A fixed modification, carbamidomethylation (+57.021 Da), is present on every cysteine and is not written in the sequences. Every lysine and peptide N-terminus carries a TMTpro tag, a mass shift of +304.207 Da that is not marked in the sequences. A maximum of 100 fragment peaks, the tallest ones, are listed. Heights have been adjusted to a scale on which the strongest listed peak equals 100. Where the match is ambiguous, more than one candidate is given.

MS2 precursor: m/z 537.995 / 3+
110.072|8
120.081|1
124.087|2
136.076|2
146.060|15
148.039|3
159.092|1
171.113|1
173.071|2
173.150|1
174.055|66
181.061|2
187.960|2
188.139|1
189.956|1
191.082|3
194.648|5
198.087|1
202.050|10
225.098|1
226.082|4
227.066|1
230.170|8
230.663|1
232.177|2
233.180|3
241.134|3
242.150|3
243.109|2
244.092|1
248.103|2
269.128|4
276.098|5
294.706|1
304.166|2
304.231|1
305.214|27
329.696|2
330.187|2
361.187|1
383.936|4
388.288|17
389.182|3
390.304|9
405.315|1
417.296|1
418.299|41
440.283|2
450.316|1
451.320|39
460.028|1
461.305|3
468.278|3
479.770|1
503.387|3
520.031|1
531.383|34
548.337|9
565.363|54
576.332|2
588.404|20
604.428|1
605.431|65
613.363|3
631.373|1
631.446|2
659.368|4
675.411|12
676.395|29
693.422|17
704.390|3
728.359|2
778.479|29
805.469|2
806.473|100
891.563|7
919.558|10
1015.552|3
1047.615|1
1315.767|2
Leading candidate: LLGW(diox)IQNK, 90%
Modifications: dioxidation on W4
Elemental formula: C62[13C]14H124N14[15N]4O19
Observed mass: 1610.963 Da
Stretches of unproven order: none
Peak labels:
806.473 → b4
565.363 → y2
418.299 → b1
451.320 → y1
531.383 → b2
676.395 → y3-17
778.479 → a4
305.214 → tag ion
588.404 → b3
693.422 → y3
675.411 → y3-18
919.558 → b5
548.337 → y2-17
390.304 → a1
891.563 → a5
276.098 → GW(diox) internal
242.150 → IQ internal
389.182 → LGW(diox) internal
503.387 → a2
248.103 → GW(diox)-28 internal
243.109 → QN internal
171.113 → LG internal
159.092 → immonium W
1047.615 → b6

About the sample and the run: Source organism: Python bivittatus. Recorded for this sample: material: heart ventricle tissue; mixed: pooled feeding timepoints (TMT multiplex). The peptides result from digestion with trypsin. Run on Q Exactive HF-X. Note that fragments of known charge are reported as if singly charged.